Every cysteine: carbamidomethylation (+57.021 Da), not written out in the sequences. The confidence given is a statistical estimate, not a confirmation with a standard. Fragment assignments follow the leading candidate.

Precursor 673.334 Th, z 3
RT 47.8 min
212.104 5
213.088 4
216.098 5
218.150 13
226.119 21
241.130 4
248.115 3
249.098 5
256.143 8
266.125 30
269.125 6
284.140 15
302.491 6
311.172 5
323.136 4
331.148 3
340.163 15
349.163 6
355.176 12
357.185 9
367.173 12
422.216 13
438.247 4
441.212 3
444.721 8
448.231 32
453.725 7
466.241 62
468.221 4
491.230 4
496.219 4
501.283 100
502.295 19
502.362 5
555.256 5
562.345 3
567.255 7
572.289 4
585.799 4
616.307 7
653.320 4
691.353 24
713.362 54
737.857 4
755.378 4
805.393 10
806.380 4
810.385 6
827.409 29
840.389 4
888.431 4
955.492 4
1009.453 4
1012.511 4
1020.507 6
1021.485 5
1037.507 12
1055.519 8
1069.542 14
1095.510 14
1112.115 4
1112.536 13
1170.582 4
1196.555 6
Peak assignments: nothing assigned
Leading candidate: unidentified
Precursor neutral mass: 2016.980 Da

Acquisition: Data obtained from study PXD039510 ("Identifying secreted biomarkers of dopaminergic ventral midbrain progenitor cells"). The sample analysed here came from Homo sapiens. Experimental condition: method: label-free LC-MS/MS, Q Exactive HF-X. The proteins were cleaved with trypsin. Acquired with HCD fragmentation.